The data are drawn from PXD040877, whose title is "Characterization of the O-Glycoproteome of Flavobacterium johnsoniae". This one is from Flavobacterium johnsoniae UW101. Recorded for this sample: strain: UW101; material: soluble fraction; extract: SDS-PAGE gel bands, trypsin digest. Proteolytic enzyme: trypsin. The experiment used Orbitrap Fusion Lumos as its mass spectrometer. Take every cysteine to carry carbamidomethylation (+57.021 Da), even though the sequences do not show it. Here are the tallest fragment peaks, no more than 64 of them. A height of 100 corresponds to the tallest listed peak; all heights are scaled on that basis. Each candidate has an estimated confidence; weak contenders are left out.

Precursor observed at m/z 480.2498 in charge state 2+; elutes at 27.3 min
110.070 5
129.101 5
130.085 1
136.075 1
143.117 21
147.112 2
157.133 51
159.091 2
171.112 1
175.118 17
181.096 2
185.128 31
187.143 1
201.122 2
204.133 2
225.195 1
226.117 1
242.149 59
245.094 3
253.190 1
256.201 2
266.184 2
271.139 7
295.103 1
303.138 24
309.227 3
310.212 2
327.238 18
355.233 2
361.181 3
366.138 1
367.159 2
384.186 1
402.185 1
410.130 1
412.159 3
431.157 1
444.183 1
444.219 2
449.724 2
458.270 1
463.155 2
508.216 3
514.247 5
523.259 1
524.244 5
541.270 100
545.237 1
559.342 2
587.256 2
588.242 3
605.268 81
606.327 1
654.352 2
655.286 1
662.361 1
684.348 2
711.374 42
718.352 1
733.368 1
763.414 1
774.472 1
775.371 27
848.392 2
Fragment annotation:
143.12  int. LG-28
157.13  a2
171.11  int. LG
175.12  y1
185.13  b2
242.15  b3
245.09  int. PM[+15.9949]
271.14  y5-64^2
303.14  y5^2
327.24  a4
355.23  b4
361.18  y3
431.16  int. PM[+15.9949]AD
444.22  y4-64
508.22  y4
541.27  y5-64
587.26  y5-18
588.24  y5-17
605.27  y5
654.35  y6-64
711.37  y7-64
718.35  y6
775.37  y7
Top candidate: ALGIPM[+15.9949]ADR
Probability correct: 99%
Elemental formula: C40H70N12O13S
Precursor error: -5.8 ppm
Intensity explained: 86%
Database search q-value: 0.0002
Protein: DNA polymerase III, epsilon subunit (Fjoh_3451, A5FEB0)
Residues: 135-143
Species: Flavobacterium johnsoniae
Measured neutral mass: 958.485 Da
Residues the ladder does not order: A1-L2, A7-D8